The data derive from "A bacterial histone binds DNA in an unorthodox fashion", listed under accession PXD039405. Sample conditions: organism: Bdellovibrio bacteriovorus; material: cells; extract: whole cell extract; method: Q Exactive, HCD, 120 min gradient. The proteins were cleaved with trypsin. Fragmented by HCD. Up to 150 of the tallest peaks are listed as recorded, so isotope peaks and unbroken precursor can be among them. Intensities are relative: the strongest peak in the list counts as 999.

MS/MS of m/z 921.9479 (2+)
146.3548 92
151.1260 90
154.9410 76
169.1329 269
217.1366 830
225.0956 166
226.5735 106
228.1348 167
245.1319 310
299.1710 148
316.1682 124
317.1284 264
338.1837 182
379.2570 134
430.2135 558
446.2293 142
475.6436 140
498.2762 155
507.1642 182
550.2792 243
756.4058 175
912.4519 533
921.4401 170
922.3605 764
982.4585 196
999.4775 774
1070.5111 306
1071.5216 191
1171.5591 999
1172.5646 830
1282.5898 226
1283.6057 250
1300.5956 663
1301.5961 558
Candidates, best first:
1. IMANLETASTNFSQTSK (0.99)
Molecular formula: C77H127N21O29S
Calculated monoisotopic mass: 1841.8829 Da
Precursor mass error: -0.9 ppm
Bonds covered: 9 of 16
Matched peaks: 217.14 (a2); 228.13 (internal NL); 245.13 (b2); 299.17 (internal ANL); 316.17 (b3); 317.13 (internal MAN); 430.21 (b4); 446.23 (y4-17); 550.28 (y5); 912.45 (y8); 982.46 (y9-17); 999.48 (y9); 1070.51 (y10); 1071.52 (y10 M+1); 1171.56 (y11); 1172.56 (y11 M+1); 1282.59 (y12-18); 1300.60 (y12); 1301.60 (y12 M+1)